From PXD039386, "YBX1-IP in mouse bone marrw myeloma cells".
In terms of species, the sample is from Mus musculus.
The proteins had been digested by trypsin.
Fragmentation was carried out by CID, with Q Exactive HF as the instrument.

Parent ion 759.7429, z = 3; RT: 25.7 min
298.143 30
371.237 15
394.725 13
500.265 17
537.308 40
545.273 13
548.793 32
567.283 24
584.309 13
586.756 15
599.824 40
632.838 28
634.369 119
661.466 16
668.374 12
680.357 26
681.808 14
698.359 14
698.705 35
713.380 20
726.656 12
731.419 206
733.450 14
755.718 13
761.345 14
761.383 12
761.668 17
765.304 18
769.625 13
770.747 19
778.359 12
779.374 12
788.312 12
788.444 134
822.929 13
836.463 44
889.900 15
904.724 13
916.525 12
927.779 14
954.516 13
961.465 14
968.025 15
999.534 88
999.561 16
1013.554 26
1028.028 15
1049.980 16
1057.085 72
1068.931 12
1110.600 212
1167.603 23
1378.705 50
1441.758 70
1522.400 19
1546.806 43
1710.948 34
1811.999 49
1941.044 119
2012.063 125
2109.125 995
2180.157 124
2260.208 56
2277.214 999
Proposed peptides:
1. PAPAETLRPFSPPQGPPPPPAR, 99%
Elemental formula: C105H161N29O28
Calculated mass: 2276.2066 Da
Precursor mass error: +0.1 ppm
Share of listed intensity explained: 80%
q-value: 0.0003
Measured neutral mass: 2276.207 Da
Assignments:
371.237: int TLR
394.725: y8^2
537.308: y5
567.283: b6
584.309: b11^2
632.838: b12^2
634.369: y6
668.374: int PAETLR
680.357: b7
731.419: y7
788.444: y8
836.463: b8
968.025: b19^2
1013.554: y10
1110.600: y11
1167.603: b11
1441.758: y14
1546.806: b15
1710.948: y16
1811.999: y17
1941.044: y18
2012.063: y19
2109.125: y20
2180.157: y21
2277.214: precursor